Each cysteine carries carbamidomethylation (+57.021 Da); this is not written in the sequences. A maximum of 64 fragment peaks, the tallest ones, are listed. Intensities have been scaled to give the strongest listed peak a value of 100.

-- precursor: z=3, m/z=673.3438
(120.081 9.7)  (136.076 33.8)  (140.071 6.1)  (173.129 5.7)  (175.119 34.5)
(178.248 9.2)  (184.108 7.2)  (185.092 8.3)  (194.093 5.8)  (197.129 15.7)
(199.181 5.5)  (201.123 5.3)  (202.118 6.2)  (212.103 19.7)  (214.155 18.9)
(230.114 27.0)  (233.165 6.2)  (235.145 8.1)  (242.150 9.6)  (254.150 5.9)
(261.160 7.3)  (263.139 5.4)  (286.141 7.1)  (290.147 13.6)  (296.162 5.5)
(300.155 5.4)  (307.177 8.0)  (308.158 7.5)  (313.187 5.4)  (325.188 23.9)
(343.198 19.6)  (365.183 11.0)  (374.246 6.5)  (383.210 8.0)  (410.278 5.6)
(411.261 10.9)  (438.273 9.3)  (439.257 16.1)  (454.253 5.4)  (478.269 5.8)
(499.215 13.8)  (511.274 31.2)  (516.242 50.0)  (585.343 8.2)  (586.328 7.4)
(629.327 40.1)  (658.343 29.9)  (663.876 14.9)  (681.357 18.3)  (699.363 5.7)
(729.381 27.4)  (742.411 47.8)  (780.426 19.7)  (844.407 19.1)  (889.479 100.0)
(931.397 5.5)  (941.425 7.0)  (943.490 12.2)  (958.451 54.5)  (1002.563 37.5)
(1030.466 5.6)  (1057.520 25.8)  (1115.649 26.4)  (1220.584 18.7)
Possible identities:
#1 QLASLADVYVNDAFGAAHR, 0.99
Modified residues: none
Molecular formula: C89H136N26O28
Theoretical neutral mass: 2017.0017 Da
Intensity explained: 38%
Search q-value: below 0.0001
Neutral mass: 2017.010 Da
Residues the ladder does not order: Q1-L2, S4-D7, A16-H18
What each peak is: y(1) 175.119 | y(4) 454.253 | y(5) 511.274 | y(6) 658.343 | y(7) 729.381 | y(8) 844.407 | y(9) 958.451 | y(10) 1057.520 | y(11) 1220.584 | b(2) 242.150 | b(3) 313.187 | b(7) 699.363 | y(9)-NH3 941.425 | b(3)-NH3 296.162 | b(7)-H2O 681.357 | b(8)-H2O 780.426 | b(9)-H2O 943.490 | a(2) 214.155 | ADV internal 286.141 | LAD internal 300.155 | Imm-F 120.081 | Imm-Y 136.076
Probable second peptide in the scan: QTLIFIIPEDR [z=2] - b(2) 230.114 | y(2) 290.147 | b(3) 343.198 | y(4) 516.242 | y(5) 629.327 | y(6) 742.411 | y(7) 889.479 | y(8) 1002.563 | y(9) 1115.649

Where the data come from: The sample comes from Moorella thermoacetica ATCC 39073. Sample conditions: strain: ATCC 39073. Proteolytic enzyme: trypsin. The mass spectrometer used was Orbitrap Fusion Lumos, with HCD as the fragmentation method.